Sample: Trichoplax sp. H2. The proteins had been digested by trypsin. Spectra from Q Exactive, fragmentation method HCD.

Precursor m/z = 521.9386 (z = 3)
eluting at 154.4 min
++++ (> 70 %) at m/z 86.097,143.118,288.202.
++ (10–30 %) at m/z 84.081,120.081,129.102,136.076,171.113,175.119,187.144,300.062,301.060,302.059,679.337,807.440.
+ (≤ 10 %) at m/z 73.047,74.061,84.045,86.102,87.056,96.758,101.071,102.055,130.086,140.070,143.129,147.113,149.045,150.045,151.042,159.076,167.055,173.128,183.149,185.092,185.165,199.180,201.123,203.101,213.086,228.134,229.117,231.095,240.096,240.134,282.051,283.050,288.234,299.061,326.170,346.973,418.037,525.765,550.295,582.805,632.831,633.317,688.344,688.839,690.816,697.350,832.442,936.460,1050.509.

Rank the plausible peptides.
1. AVETLNEKEFDLR	very strong, 99%

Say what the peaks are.
175.119 y1 +R | 288.202 y2 +L | 550.295 y4 +FD | 679.337 y5 +E | 807.440 y6 +K | 1050.509 y8 +NE | 525.765 y8(2+) | 632.831 y10(2+) +TL | 697.350 y11(2+) +E | 171.113 b2 +AV | 688.344 y11-H2O(2+) | 688.839 y11-NH3(2+) | 143.118 a2 | 201.123 internal-VE-CO | 203.101 internal-ET-CO | 213.086 internal-ET-H2O | 228.134 internal-LN | 229.117 internal-VE | 231.095 internal-ET | 74.061 immonium T | 84.045 immonium E-H2O | 84.081 immonium K-NH3 | 86.097 immonium L/I | 87.056 immonium N | 102.055 immonium E | 120.081 immonium F

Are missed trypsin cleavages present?
1 left uncut: after K8.

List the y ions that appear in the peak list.
y1, y2, y4, y5, y6, y8, y10 and y11.

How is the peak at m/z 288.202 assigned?
Ion y2 is the peak at m/z 288.202: the last 2 residues (LR), charge 1+.